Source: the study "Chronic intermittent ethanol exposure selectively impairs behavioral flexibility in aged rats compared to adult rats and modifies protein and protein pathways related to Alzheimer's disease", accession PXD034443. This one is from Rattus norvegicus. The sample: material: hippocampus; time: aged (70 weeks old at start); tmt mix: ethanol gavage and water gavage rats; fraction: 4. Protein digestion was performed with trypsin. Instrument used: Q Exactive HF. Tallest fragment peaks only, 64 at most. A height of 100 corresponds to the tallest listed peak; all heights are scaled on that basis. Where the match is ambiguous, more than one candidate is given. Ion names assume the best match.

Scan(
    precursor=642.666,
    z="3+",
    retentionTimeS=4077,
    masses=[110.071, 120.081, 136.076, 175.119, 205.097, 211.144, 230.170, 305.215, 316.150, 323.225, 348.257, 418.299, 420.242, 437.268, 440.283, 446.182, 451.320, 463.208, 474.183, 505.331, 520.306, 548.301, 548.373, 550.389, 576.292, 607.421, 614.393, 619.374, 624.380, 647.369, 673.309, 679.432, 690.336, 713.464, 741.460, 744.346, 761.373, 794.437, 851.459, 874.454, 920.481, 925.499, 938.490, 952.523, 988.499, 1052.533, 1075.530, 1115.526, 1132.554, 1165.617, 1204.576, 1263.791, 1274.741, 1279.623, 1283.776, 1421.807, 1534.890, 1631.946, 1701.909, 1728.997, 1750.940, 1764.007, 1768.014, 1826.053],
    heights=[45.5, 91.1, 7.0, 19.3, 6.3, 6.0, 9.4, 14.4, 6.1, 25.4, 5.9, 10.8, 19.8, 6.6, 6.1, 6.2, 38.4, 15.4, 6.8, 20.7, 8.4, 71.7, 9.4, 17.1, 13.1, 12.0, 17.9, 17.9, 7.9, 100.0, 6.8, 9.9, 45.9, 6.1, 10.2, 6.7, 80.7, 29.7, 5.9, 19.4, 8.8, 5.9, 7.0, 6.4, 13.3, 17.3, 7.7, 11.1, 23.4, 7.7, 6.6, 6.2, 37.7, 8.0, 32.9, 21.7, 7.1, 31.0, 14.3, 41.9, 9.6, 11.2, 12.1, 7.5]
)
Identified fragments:
immonium F	120.081
y1	175.119
internal-FG	205.097
intact tag	305.215
b1	420.242
y3-17	446.182
y3	463.208
a2	520.306
b2	548.301
y4	576.292
a3	619.374
b3	647.369
y5-17	673.309
y5	690.336
y6-17	744.346
y6	761.373
b4	794.437
b5	851.459
y7	874.454
b6-18	920.481
b6	938.490
y8	988.499
b7	1052.533
y9	1075.530
y10-17	1115.526
y10	1132.554
b8	1165.617
y11	1279.623
Possible peptides:
1. [TMTpro]-DQVFGSNLANLC[Carbamidomethyl]QR [99%]
Mods: a TMTpro tag on the N-terminus and carbamidomethylation on C12
Formula: C75[13C]7H133N23[15N]2O26S
Monoisotopic mass: 1924.9750 Da
Share of listed intensity explained: 56%
Backbone bonds with an ion: 12 of 13
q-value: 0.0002
Neutral mass: 1924.976 Da
Order taken from the database: C12-Q13